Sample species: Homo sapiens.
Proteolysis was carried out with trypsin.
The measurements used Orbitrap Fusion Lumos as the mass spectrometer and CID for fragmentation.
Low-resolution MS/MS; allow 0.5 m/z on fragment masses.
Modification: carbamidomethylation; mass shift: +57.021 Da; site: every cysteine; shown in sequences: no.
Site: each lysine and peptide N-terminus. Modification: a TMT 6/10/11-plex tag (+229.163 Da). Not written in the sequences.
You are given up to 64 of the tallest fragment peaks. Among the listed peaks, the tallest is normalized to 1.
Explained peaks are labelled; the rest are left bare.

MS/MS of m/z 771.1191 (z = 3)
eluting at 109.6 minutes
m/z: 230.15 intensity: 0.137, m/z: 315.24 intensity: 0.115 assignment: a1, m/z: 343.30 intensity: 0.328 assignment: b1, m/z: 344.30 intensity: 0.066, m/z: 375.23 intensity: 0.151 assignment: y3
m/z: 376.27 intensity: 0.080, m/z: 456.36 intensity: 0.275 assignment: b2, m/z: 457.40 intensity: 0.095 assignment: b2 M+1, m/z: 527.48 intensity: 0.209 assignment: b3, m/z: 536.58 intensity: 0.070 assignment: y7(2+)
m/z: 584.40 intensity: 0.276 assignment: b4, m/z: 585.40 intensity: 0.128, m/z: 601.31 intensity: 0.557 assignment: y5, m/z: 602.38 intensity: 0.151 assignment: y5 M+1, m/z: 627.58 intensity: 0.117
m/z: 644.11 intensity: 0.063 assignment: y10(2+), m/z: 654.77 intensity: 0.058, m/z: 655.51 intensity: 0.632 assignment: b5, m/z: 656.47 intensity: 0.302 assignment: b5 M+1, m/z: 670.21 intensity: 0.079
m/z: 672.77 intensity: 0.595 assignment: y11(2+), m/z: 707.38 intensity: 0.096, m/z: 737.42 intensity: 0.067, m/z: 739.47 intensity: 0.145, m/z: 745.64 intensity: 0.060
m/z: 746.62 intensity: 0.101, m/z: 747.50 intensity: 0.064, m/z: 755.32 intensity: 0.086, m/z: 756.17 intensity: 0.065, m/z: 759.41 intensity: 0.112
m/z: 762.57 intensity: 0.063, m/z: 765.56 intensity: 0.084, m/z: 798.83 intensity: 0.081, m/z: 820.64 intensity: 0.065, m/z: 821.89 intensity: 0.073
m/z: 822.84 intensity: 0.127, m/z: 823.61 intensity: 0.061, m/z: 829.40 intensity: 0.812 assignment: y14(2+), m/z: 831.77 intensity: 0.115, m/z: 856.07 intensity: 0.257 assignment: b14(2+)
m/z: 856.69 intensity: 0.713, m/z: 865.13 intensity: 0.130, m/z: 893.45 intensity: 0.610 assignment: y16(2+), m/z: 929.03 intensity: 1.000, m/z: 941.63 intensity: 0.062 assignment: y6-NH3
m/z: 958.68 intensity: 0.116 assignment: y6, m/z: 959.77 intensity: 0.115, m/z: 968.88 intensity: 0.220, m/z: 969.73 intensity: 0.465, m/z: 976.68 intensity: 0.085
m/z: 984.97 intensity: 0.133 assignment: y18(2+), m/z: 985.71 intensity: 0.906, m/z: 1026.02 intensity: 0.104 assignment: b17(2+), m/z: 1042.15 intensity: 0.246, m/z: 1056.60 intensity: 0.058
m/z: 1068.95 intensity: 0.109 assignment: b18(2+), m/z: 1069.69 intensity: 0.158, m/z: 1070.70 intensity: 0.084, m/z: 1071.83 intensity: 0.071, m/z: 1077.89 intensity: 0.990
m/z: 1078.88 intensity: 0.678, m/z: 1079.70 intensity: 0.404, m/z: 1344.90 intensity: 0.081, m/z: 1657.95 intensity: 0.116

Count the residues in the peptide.
The peptide has 19 residues.

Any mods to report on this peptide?
No, there is none to report.

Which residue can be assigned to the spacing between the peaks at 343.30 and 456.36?
The gap is 113.06, which matches leucine or isoleucine (L/I), residue mass 113.08.

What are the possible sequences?
LIAGAPSEGSGALKPELSR (confidence 99%)

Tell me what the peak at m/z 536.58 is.
That peak, m/z 536.58, is y7(2+): the last 7 residues (LKPELSR), charge 2+.

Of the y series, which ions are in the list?
y3, y5, y6, y7, y10, y11, y14, y16 and y18.